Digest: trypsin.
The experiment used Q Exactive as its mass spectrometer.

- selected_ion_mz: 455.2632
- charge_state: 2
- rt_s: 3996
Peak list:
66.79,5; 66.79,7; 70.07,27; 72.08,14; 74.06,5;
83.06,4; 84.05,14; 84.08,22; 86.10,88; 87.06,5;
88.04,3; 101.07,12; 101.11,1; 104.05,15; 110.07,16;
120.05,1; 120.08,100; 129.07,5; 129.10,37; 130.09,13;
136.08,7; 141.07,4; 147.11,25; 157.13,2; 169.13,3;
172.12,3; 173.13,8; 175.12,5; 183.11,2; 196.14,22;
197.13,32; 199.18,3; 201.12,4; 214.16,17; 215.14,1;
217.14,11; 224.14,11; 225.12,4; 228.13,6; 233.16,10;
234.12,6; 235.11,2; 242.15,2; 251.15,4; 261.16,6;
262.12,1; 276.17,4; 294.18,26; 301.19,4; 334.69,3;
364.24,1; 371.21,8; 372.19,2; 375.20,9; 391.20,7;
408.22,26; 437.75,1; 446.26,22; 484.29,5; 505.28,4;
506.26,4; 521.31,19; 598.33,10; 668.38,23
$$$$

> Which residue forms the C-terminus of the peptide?
Lysine, written K.

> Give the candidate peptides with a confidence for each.
QLFLNFK [0.99]

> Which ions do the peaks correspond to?
immonium Q-NH3 84.05
immonium K-NH3 84.08
immonium L/I 86.10
immonium N 87.06
a1 101.07
immonium K 101.11
immonium F 120.08
y1-H2O 129.10
y1-NH3 130.09
y1 147.11
a2 214.16
b2-H2O 224.14
b2-NH3 225.12
internal-LN 228.13
internal-NF-CO 234.12
b2 242.15
y4^2 261.16
internal-NF 262.12
y2-H2O 276.17
y2 294.18
y5^2 334.69
b3-H2O 371.21
b3-NH3 372.19
internal-FLN 375.20
y3-NH3 391.20
y3 408.22
precursor-H2O^2 446.26
b4-H2O 484.29
y4 521.31
b5-H2O 598.33
y5 668.38

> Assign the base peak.
The signal at m/z 120.08 corresponds to immonium F, namely the immonium ion of phenylalanine.

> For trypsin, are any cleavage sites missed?
There are none.